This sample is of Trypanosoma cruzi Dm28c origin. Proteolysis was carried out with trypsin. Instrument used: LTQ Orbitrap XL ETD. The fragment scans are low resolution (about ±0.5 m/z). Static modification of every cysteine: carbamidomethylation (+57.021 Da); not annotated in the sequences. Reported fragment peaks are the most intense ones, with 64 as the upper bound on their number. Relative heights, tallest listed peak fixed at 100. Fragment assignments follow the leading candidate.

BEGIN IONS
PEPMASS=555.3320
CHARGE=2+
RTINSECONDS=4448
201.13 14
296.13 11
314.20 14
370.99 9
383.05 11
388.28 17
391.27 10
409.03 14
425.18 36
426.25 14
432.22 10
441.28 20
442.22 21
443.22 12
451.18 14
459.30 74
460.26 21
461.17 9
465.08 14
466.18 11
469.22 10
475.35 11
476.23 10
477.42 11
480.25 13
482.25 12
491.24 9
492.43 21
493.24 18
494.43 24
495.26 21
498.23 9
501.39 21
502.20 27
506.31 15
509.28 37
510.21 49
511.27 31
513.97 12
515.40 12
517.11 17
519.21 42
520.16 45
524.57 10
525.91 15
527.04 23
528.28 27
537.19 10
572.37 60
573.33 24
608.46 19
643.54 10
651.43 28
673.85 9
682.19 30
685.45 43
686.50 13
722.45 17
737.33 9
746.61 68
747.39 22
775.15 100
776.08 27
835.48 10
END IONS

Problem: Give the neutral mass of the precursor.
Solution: The neutral mass is 1108.649 Da, from (m/z − 1.00728) × 2.

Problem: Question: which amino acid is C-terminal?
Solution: Lysine (K).

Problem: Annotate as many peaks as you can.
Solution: b3 (296.13); y3 (388.28); b4 (425.18); b4 iso1 (426.25); y4-H2O (441.28); y4-NH3 (442.22); y4 (459.30); y4 iso1 (460.26); y5 (572.37); y5 iso1 (573.33); b6 (651.43); y6 (685.45); y6 iso1 (686.50); b7 (722.45); b8 (835.48)

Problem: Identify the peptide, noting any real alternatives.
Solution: [Gln->pyro-Glu]-QIAELLALQK, very strong